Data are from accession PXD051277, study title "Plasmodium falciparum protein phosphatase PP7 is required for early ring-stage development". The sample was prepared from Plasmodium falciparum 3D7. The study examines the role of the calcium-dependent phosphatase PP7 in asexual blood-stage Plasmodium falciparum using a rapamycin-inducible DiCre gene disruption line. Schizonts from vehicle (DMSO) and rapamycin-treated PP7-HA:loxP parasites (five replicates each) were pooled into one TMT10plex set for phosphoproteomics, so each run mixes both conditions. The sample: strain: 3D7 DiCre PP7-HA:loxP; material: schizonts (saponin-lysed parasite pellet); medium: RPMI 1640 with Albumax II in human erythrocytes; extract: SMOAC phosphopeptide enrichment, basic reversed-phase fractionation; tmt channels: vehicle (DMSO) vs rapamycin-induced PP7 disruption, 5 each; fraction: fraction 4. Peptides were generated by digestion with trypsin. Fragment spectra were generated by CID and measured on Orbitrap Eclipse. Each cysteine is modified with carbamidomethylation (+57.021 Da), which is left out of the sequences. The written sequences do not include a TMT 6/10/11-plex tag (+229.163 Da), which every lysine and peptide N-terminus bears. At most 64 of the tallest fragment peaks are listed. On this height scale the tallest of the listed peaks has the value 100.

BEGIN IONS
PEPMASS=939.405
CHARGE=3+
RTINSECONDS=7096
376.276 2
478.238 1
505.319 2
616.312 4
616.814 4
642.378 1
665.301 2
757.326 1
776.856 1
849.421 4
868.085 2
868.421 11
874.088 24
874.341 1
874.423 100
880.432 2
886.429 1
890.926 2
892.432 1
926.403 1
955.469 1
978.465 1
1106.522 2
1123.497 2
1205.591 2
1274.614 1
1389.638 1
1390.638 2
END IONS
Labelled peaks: 376.276 [y1]; 505.319 [y2]; 642.378 [y3]; 665.301 [y8^2+]; 849.421 [b5]; 978.465 [b6]; 1106.522 [b7]; 1205.591 [b8]; 955.469 [y6-H3PO4]; 478.238 [y6-H3PO4^2+]; 616.312 [y8-H3PO4^2+]; 757.326 [y10-H3PO4^2+]; 1274.614 [b9-H3PO4]; 1389.638 [b10-H3PO4]; 616.814 [y8-H3PO4^2+ M+1]; 1390.638 [b10-H3PO4 M+1]
Sequence: DEIFDEQVS[Phospho]DYLS[Phospho]DEHEK [99%]
Modified residues: phosphorylation on S9 and phosphorylation on S13
Formula: C110[13C]8H178N24[15N]2O49P2
Calculated mass: 2815.1920 Da
Intensity explained: 18%
Cleavages seen: 8 of 17
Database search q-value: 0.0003
Protein: coproporphyrinogen oxidase (PF3D7_1142400, Q8IHU1)
Protein positions: 411-428
Protein's organism: Plasmodium falciparum
Precursor neutral mass: 2815.193 Da
Residues whose order the peaks leave open: D1-D5, S9-D10, Y11-E15